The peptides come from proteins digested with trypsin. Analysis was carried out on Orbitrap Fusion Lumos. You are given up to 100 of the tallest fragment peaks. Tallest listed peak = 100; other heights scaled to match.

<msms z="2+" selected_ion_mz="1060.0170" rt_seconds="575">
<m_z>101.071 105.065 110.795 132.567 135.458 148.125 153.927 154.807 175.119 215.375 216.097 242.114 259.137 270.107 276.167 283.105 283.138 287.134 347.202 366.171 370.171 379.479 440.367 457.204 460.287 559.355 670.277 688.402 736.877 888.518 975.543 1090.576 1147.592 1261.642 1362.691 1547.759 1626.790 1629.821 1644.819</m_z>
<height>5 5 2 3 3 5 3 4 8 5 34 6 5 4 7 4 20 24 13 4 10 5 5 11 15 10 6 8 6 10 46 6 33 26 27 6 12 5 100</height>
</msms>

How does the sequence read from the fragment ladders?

The precursor's neutral mass is 2118.019 Da, given m/z 1060.0170 and charge 2+.

y series | from C-terminus | start H2O + H+ (19.018):
y1 175.119: +156.101 = R
y2 276.167: +101.048 = T
y3 347.202: +71.035 = A
y4 460.287: +113.085 = L/I
y5 559.355: +99.068 = V
y6 688.402: +129.047 = E
y8 888.518: +200.116 = a gap (could be L/I + S, or T + V, in either order)
y9 975.543: +87.025 = S
y10 1090.576: +115.033 = D
y11 1147.592: +57.016 = G
y12 1261.642: +114.050 = N
y13 1362.691: +101.049 = T
y15 1547.759: +185.068 = a gap (could be A + N, or G + Q, in either order)
y16 1644.819: +97.060 = P
Mass difference, last y ion to MH+: 474.21 = a gap of unknown composition

From the N-terminus, the b series, with one proton (1.007) as its origin:
b2 216.097: +215.090 = a gap (could be N + T, or Q + S, in either order)
b3 287.134: +71.037 = A

From b 287.134, y 1644.819 and the neutral mass: 188.08 = a gap (could be G + M, or S + T, in either order)

Combined: (215.090 Da)A(188.08 Da)P(185.068 Da)TNGDS(200.116 Da)EVLATR. These steps give only the mass of each gap. Each L may be isoleucine.

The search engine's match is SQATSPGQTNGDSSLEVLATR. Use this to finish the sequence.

SQ accounts for the 215.090 gap (calc. 215.091).
TS accounts for the 188.08 gap (calc. 188.080).
GQ accounts for the 185.068 gap (calc. 185.080).
SL accounts for the 200.116 gap (calc. 200.116).
Calculated mass 2118.019 Da; observed 2118.019 Da.

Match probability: 99%
Interpreted peaks: imm Q (101.071); y1 (175.119); b2 (216.097); int. SPG (242.114); a3 (259.137); b3-NH3 (270.107); y2 (276.167); int. PGQ (283.138); b3 (287.134); y3 (347.202); b4-H2O (370.171); b5-H2O (457.204); y4 (460.287); y5 (559.355); y6 (688.402); y14-H2O++ (736.877); y8 (888.518); y9 (975.543); y10 (1090.576); y11 (1147.592); y12 (1261.642); y13 (1362.691); y15 (1547.759); y16-H2O (1626.790); y16 (1644.819)